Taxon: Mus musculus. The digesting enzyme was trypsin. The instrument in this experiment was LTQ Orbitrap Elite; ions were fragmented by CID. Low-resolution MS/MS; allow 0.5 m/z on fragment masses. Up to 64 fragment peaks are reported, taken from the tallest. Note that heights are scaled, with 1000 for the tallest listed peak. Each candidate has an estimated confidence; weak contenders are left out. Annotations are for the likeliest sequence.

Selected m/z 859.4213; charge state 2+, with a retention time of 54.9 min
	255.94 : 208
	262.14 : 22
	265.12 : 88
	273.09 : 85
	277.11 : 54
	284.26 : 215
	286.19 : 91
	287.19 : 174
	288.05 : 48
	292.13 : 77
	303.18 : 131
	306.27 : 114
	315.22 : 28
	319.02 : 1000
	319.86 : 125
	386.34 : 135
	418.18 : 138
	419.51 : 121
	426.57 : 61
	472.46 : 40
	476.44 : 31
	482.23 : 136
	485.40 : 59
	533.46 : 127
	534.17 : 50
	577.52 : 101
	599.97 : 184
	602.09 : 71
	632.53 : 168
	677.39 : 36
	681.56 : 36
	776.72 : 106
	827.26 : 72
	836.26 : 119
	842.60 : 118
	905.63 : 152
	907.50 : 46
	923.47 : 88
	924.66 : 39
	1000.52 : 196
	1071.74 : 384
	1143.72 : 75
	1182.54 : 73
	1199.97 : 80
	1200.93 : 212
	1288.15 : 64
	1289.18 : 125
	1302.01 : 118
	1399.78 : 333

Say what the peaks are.
y2 +DK (262.14), y3 +G (319.02), y4 +V (418.18), y6 +IT (632.53), y9 +M[+15.9949]EY (1071.74), b3 +IGL (284.26), b8 (923.47), b12 (1399.78), y8-NH3 (907.50), b8-H2O (905.63)

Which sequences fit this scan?
1. IGLFSEM[+15.9949]EYITVGDK	0.99